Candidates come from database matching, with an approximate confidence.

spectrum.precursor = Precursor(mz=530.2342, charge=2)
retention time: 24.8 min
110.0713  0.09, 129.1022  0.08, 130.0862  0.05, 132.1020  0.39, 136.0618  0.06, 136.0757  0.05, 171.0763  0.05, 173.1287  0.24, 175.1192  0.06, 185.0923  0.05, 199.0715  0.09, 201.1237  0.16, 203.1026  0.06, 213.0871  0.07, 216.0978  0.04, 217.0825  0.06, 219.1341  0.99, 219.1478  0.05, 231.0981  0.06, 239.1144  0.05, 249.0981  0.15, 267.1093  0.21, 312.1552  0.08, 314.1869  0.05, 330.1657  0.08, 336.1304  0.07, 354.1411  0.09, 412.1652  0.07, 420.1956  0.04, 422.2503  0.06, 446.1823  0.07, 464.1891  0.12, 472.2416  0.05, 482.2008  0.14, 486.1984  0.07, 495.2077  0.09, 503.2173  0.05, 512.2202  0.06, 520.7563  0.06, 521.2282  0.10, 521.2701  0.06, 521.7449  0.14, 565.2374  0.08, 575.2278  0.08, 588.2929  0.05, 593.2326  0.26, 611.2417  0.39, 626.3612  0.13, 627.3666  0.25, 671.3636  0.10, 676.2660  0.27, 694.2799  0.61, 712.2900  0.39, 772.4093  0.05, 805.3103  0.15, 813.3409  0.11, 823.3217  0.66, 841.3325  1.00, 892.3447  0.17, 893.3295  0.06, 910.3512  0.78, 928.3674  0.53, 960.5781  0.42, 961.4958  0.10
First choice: EHSQETESL - very high, 99%
Theoretical neutral mass: 1058.4516 Da; Share of listed intensity explained: 69%; Precursor neutral mass: 1058.454 Da
Ions assigned:
- H immonium, 110.0713
- y1, 132.1020
- ES-18 internal, 199.0715
- y2-18, 201.1237
- ET-28 internal, 203.1026
- ET-18 internal, 213.0871
- SQ internal, 216.0978
- ES internal, 217.0825
- y2, 219.1341
- ET internal, 231.0981
- a2, 239.1144
- b2-18, 249.0981
- b2, 267.1093
- y3-18, 330.1657
- b3-18, 336.1304
- b3, 354.1411
- b7-18^2, 412.1652
- b4-18, 464.1891
- b4, 482.2008
- precursor-18^2, 521.2282
- b5-18, 593.2326
- b5, 611.2417
- b6-18, 694.2799
- b6, 712.2900
- a7, 813.3409
- b7-18, 823.3217
- b7, 841.3325
- b8-18, 910.3512
- b8, 928.3674

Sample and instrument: Origin (species): Homo sapiens. Sample details: material: primary tumor tissue (colon); clinical group: colorectal adenocarcinoma; extract: HLA class I peptides (W6/32 immunoprecipitation). The peptides were measured without protease digestion. Which instrument? Orbitrap Ascend.